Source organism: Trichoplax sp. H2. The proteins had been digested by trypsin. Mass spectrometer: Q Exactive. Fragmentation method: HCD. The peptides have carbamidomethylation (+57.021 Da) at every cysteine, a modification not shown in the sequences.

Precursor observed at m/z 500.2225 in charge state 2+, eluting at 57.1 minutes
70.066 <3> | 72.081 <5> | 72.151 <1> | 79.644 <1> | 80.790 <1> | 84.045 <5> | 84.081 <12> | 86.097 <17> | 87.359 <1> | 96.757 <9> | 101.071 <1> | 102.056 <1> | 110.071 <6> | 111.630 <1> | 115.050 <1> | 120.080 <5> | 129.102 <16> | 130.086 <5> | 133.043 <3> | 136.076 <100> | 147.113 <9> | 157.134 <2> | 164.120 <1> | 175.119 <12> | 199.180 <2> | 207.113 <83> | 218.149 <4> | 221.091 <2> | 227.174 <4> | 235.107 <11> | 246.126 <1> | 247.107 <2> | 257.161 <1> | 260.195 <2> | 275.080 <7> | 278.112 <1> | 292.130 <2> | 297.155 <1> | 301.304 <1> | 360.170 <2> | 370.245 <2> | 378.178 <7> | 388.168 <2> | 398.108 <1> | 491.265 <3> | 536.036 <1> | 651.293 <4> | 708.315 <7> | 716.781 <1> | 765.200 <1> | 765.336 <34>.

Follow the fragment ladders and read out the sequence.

The 2+ precursor ion, m/z 500.2225, has neutral mass 998.430 Da.

y series, C-terminal residue first, counted from water plus a proton (19.018):
y1 147.113: +128.095 = K
y2 218.149: +71.036 = A
y3 378.178: +160.029 = C(+57.02)
y4 491.265: +113.087 = L/I
y5 651.293: +160.028 = C(+57.02)
y6 708.315: +57.022 = G
y7 765.336: +57.021 = G
From the final y ion to the whole peptide (MH+): 234.10 = a gap, perhaps A + Y, or F + S, or H + P

b ladder from the N-terminus, baseline proton = 1.007:
b2 235.107: +234.100 = a gap, perhaps A + Y, or F + S, or H + P
b3 292.130: +57.023 = G

What the steps support is [gap 234.100]GGCLCAK; they leave the rest open. L = Leu or Ile.

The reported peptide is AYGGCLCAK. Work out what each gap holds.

234.100 Da is AY, whose residues add up to 234.100.
The whole peptide comes to 998.431 Da, against 998.430 measured.

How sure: 0.99
Annotated peaks:
| m/z | ion |
|---|---|
| 84.081 | imm(K-NH3) |
| 86.097 | imm(L/I) |
| 115.050 | int(GG) |
| 129.102 | y1-H2O |
| 130.086 | y1-NH3 |
| 133.043 | imm(C(cam)) |
| 136.076 | imm(Y) |
| 147.113 | y1 |
| 207.113 | a2 |
| 218.149 | y2 |
| 221.091 | int(YG) |
| 235.107 | b2 |
| 275.080 | int(GGC) |
| 278.112 | int(YGG) |
| 292.130 | b3 |
| 360.170 | y3-H2O |
| 378.178 | y3 |
| 491.265 | y4 |
| 651.293 | y5 |
| 708.315 | y6 |
| 765.336 | y7 |